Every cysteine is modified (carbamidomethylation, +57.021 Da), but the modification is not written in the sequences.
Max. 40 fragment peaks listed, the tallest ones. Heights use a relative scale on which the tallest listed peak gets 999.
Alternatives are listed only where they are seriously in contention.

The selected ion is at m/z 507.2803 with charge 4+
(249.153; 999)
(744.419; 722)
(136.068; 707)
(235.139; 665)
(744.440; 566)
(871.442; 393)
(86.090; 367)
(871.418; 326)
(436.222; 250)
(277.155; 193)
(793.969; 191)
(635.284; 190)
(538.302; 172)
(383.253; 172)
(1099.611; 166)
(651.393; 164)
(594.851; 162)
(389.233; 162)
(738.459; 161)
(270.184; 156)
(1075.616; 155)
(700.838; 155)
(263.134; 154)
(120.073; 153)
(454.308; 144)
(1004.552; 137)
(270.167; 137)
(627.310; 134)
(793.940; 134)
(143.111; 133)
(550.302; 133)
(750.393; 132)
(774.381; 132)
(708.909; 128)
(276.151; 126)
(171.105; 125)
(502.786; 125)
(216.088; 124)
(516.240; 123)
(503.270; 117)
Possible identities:
#1 YIYVADILAHEIHVLEK (confidence 99%)
Molecular formula: C96H148N22O26 | Calculated monoisotopic mass: 2025.0935 Da | Mass error: -0.7 ppm | Intensity explained: 27% | Species: Homo sapiens
Fragment annotation: y2 276.151, y3 389.233, y6 738.459, y8 1004.552, y8 2+ 502.786, y9 1075.616, y9 2+ 538.302, y10 2+ 594.851, y11 2+ 651.393, y12 2+ 708.909, y13 2+ 744.419, y14 2+ 793.940, b2 277.155

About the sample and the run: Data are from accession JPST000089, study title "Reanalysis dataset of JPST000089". Species sampled: Homo sapiens. The peptides come from proteins digested with trypsin. The instrument was TripleTOF 5600.